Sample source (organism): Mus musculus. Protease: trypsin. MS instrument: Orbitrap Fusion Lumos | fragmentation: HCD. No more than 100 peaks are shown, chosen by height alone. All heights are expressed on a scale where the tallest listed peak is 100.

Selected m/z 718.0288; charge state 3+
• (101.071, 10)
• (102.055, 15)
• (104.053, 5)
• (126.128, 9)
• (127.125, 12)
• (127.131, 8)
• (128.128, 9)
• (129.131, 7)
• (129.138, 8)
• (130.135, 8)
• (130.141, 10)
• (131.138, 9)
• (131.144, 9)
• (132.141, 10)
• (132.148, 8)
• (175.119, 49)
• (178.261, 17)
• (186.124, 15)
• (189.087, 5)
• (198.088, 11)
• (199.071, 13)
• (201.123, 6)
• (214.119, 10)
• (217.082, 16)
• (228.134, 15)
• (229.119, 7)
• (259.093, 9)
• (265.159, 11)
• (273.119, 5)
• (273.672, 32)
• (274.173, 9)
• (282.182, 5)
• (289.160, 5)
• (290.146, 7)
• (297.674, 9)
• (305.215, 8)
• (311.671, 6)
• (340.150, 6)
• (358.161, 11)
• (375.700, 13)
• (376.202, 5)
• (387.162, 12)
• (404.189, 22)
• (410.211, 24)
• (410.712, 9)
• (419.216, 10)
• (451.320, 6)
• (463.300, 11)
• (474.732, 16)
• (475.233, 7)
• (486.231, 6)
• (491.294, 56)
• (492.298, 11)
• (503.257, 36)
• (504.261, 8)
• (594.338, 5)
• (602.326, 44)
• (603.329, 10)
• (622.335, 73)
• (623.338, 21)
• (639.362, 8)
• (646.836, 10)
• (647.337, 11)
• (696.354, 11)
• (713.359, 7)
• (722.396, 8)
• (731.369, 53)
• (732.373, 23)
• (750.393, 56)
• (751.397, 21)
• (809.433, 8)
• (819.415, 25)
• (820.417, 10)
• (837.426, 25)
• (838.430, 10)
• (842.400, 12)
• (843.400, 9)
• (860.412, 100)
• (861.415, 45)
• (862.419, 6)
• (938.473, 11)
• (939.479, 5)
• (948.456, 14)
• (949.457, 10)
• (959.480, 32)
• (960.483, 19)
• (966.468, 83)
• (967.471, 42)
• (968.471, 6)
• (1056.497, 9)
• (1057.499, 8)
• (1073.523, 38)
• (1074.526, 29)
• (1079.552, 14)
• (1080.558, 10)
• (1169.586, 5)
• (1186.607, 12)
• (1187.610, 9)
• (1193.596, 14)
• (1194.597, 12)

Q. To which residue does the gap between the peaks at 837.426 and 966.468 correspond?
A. The gap amounts to 129.042; the matching residue is glutamate (E) at residue mass 129.043.

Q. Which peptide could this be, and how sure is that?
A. (+304.21)-WMQSELNVEEVVNDR, 99%

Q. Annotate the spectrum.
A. 175.119 = y1, 290.146 = y2, 404.189 = y3, 503.257 = y4, 602.326 = y5, 731.369 = y6, 860.412 = y7, 959.480 = y8, 1073.523 = y9, 1186.607 = y10, 491.294 = b1, 622.335 = b2, 750.393 = b3, 837.426 = b4, 966.468 = b5, 1079.552 = b6, 1193.596 = b7, 273.119 = y2-NH3, 387.162 = y3-NH3, 486.231 = y4-NH3, 713.359 = y6-H2O, 842.400 = y7-H2O, 1056.497 = y9-NH3, 1169.586 = y10-NH3, 819.415 = b4-H2O, 948.456 = b5-H2O, 463.300 = a1, 594.338 = a2, 722.396 = a3, 809.433 = a4, 938.473 = a5, 186.124 = NV-CO internal, 189.087 = SE-CO internal, 199.071 = SE-H2O internal, 201.123 = VE-CO internal, 214.119 = NV internal, 217.082 = SE internal, 228.134 = LN internal, 229.119 = VE internal, 259.093 = EE internal, 340.150 = VEE-H2O internal, 358.161 = VEE internal, 101.071 = imm(Q), 102.055 = imm(E), 104.053 = imm(M), 305.215 = intact tag, 126.128 = reporter, 127.125 = reporter, 127.131 = reporter, 128.128 = reporter, 129.131 = reporter, 129.138 = reporter, 130.135 = reporter, 130.141 = reporter, 131.138 = reporter, 131.144 = reporter, 132.141 = reporter, 132.148 = reporter, 492.298 = b1 iso1, 504.261 = y4 iso1, 603.329 = y5 iso1, 623.338 = b2 iso1, 732.373 = y6 iso1, 751.397 = b3 iso1, 820.417 = b4-H2O iso1, 838.430 = b4 iso1, 843.400 = y7-H2O iso1, 861.415 = y7 iso1, 862.419 = y7 iso2, 939.479 = a5 iso1, 949.457 = b5-H2O iso1, 960.483 = y8 iso1, 967.471 = b5 iso1, 968.471 = b5 iso2, 1057.499 = y9-NH3 iso1, 1074.526 = y9 iso1, 1080.558 = b6 iso1, 1187.610 = y10 iso1, 1194.597 = b7 iso1

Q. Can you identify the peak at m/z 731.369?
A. m/z 731.369 is identified as y6, representing the last 6 residues (EVVNDR), charge 1+.

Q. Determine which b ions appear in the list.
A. b1, b2, b3, b4, b5, b6 and b7.

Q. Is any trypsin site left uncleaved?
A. Count: 0.